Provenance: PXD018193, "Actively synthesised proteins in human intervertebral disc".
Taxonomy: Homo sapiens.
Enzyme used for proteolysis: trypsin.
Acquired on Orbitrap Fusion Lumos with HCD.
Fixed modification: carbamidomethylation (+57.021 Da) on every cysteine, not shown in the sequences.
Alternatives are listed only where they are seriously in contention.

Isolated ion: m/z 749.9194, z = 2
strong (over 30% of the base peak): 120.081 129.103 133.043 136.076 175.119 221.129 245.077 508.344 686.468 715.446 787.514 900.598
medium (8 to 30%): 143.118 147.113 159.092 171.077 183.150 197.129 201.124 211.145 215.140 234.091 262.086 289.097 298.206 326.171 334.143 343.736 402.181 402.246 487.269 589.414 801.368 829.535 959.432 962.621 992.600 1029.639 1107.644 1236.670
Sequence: TFCQLILDPIFK[+4.0251] - long shot
Fragment ions: imm F (120.081); imm C(cam) (133.043); a2 (221.129); y2 (298.206); y4 (508.344); y8 (962.621)